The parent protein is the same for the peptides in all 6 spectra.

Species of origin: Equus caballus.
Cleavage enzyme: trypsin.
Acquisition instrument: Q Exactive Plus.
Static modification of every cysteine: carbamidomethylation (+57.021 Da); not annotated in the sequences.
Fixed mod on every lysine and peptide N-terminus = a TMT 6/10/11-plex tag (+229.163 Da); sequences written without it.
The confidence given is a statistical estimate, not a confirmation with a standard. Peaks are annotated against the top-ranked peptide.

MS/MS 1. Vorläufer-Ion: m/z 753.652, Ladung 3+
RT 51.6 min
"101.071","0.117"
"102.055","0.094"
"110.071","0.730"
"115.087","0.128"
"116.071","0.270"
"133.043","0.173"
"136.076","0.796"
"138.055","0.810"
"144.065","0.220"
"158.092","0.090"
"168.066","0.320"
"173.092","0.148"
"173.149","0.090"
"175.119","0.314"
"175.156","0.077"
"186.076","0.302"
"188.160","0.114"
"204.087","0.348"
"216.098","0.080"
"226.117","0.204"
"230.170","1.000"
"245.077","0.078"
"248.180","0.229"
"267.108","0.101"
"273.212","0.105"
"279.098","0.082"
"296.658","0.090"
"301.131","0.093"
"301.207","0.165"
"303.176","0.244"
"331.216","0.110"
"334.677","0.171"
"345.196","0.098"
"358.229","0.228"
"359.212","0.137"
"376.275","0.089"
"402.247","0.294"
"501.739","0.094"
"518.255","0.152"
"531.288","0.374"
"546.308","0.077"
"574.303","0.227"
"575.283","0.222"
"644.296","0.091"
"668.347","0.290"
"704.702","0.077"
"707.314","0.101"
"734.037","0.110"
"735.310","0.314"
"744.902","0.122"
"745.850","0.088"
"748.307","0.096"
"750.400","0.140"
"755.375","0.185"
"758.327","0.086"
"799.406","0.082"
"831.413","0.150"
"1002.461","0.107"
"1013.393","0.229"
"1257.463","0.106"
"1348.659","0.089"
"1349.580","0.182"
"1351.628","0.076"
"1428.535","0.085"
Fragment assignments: 175.119 -> y1, 303.176 -> y3, 402.247 -> y4, 531.288 -> y5, 668.347 -> y6, 334.677 -> y6^2, 831.413 -> y7, 1002.461 -> y9, 501.739 -> y9^2, 358.229 -> b1, 518.255 -> b2, 575.283 -> b3, 735.310 -> b4, 1013.393 -> b6, 1257.463 -> b8, 1428.535 -> b10, 158.092 -> y1-17, 707.314 -> a4, 101.071 -> Imm-Q, 102.055 -> Imm-E, 110.071 -> Imm-H, 133.043 -> Imm-C(cam), 136.076 -> Imm-Y, 230.170 -> tag ion
Likeliest peptide: QCGCYDEDGNYHEVGAR
Certainty: confident
Also possible: none

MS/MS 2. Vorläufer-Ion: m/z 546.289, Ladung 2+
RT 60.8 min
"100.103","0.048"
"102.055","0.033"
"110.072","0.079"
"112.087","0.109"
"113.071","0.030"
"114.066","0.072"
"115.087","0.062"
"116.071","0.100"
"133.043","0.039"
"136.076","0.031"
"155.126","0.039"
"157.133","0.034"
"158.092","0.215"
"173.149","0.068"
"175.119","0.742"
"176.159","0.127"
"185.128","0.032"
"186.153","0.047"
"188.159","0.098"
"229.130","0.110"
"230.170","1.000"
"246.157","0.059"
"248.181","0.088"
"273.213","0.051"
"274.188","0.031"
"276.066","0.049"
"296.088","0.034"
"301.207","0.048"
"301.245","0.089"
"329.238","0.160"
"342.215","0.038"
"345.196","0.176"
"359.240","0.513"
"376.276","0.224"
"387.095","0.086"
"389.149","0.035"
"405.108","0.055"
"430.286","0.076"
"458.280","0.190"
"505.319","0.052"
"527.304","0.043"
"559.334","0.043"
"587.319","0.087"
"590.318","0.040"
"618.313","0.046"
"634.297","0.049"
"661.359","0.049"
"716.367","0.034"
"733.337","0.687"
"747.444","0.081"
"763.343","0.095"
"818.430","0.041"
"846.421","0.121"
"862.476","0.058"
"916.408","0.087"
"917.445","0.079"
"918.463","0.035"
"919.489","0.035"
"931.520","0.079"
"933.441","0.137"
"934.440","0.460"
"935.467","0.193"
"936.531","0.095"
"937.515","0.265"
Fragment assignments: 175.119 -> y1, 246.157 -> y2, 359.240 -> y3, 634.297 -> y5, 763.343 -> y6, 329.238 -> b1, 458.280 -> b2, 618.313 -> b3, 733.337 -> b4, 846.421 -> b5, 158.092 -> y1-17, 229.130 -> y2-17, 342.215 -> y3-17, 301.245 -> a1, 430.286 -> a2, 590.318 -> a3, 818.430 -> a5, 157.133 -> internal LA-28, 185.128 -> internal LA, 276.066 -> internal CD, 387.095 -> internal ECD-18, 389.149 -> internal CDL, 405.108 -> internal ECD, 102.055 -> Imm-E, 112.087 -> Imm-R-17, 133.043 -> Imm-C(cam), 230.170 -> tag ion
Likeliest peptide: VECDLAR
Certainty: confident
Also possible: none

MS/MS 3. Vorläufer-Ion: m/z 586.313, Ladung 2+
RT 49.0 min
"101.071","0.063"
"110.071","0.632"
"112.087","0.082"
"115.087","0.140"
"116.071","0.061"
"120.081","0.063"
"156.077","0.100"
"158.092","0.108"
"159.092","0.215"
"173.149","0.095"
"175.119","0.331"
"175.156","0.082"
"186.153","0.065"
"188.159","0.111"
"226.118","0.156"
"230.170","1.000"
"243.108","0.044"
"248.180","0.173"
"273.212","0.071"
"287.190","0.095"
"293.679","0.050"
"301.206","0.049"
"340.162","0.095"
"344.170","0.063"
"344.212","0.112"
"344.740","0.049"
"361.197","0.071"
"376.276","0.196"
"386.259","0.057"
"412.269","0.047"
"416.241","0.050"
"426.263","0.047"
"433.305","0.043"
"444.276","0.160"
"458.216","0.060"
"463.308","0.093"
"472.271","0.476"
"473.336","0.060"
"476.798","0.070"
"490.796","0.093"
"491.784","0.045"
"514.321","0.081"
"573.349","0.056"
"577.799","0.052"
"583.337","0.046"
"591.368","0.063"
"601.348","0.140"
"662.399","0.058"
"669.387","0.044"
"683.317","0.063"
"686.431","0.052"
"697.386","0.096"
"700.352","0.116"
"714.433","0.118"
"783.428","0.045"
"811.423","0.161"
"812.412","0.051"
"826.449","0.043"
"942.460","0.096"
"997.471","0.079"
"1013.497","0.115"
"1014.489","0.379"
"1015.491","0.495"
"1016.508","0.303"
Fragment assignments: 175.119 -> y1, 361.197 -> y2, 700.352 -> y5, 287.190 -> b1, 344.212 -> b2, 472.271 -> b3, 697.386 -> b5, 811.423 -> b6, 158.092 -> y1-17, 344.170 -> y2-17, 458.216 -> y3-17, 444.276 -> a3, 669.387 -> a5, 783.428 -> a6, 577.799 -> prec-17^2, 340.162 -> internal PQN, 101.071 -> Imm-Q, 112.087 -> Imm-R-17, 159.092 -> Imm-W, 230.170 -> tag ion
Likeliest peptide: GGQPQNWR
Certainty: confident
Also possible: none

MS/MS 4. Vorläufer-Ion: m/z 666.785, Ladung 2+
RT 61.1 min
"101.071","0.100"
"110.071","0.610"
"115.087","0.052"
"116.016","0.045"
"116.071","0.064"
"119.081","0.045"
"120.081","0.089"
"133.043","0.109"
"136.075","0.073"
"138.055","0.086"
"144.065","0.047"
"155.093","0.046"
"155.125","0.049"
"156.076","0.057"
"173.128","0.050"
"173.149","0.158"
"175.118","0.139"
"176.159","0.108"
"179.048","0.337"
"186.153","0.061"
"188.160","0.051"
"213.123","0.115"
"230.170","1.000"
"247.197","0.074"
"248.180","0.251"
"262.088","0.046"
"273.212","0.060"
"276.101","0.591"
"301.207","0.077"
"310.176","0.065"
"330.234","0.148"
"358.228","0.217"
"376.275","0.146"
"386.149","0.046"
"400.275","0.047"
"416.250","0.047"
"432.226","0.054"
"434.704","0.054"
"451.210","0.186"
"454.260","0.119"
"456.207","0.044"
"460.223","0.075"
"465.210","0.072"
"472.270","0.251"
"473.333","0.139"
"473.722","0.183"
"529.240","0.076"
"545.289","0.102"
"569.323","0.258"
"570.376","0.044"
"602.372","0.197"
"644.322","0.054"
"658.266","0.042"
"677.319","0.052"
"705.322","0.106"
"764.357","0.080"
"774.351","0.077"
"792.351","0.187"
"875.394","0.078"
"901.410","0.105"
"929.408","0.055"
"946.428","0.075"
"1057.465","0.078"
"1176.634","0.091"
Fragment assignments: 179.048 -> y1, 276.101 -> y2, 416.250 -> b1, 545.289 -> b2, 705.322 -> b3, 792.351 -> b4, 929.408 -> b5, 465.210 -> b5^2, 1057.465 -> b6, 529.240 -> b6^2, 386.149 -> y3-18, 774.351 -> b4-18, 456.207 -> b5-18^2, 677.319 -> a3, 764.357 -> a4, 658.266 -> prec-17^2, 101.071 -> Imm-Q, 110.071 -> Imm-H, 133.043 -> Imm-C(cam), 230.170 -> tag ion
Likeliest peptide: WECSHQPC
Certainty: confident
Also possible: none

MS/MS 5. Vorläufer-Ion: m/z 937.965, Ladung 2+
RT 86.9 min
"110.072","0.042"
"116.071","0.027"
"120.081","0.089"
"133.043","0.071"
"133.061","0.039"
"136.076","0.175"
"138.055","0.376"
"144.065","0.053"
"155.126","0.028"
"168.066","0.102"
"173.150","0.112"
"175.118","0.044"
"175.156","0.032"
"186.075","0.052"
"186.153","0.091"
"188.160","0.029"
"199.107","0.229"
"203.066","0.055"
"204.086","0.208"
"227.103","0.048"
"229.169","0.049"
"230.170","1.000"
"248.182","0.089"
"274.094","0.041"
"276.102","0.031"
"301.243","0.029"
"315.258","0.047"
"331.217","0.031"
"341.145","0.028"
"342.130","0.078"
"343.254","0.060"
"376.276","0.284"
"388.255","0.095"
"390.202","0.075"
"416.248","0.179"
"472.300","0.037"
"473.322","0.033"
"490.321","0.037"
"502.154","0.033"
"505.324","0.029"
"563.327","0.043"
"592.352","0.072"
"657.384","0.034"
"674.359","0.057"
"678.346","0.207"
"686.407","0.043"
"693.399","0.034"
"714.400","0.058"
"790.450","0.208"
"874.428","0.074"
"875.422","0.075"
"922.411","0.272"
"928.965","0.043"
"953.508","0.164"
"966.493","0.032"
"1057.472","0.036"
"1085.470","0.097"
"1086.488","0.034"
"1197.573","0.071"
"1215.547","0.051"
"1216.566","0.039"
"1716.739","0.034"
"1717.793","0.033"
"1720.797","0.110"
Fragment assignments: 376.276 -> y1, 505.324 -> y2, 592.352 -> y3, 693.399 -> y4, 790.450 -> y5, 953.508 -> y6, 1197.573 -> y8, 416.248 -> b1, 563.327 -> b2, 678.346 -> b3, 922.411 -> b5, 1085.470 -> b6, 388.255 -> a1, 928.965 -> prec-18^2, 120.081 -> Imm-F, 136.076 -> Imm-Y, 230.170 -> tag ion
Likeliest peptide: WFDEDYPTSEK
Certainty: confident
Also possible: none

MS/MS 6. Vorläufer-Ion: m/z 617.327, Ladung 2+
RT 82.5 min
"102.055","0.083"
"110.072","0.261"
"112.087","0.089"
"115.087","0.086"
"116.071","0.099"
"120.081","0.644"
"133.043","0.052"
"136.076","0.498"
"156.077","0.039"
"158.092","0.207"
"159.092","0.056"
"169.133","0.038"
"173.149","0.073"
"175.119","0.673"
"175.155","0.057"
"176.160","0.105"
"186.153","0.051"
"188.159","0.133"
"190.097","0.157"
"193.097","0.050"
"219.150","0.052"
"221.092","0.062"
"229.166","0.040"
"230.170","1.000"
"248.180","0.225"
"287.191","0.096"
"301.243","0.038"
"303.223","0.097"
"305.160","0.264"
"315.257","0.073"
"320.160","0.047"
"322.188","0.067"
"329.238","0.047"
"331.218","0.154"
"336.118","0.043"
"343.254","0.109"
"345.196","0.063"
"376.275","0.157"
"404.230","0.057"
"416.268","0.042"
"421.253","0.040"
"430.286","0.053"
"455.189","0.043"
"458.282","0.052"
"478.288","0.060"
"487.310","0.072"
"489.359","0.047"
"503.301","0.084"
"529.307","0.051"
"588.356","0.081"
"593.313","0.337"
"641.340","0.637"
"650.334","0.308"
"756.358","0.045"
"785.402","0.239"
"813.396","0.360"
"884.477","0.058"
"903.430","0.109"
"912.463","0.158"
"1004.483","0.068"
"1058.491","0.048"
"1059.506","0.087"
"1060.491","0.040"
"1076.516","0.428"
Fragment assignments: 175.119 -> y1, 322.188 -> y2, 421.253 -> y3, 641.340 -> y5, 756.358 -> y6, 903.430 -> y7, 331.218 -> b1, 478.288 -> b2, 593.313 -> b3, 650.334 -> b4, 813.396 -> b5, 912.463 -> b6, 158.092 -> y1-17, 305.160 -> y2-17, 404.230 -> y3-17, 303.223 -> a1, 785.402 -> a5, 193.097 -> internal GY-28, 221.092 -> internal GY, 320.160 -> internal GYV, 336.118 -> internal DGY, 112.087 -> Imm-R-17, 120.081 -> Imm-F, 136.076 -> Imm-Y, 230.170 -> tag ion
Likeliest peptide: TFDGYVFR
Certainty: confident
Also possible: none

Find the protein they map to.
VWFD domain-containing protein (A0A3Q2HF40).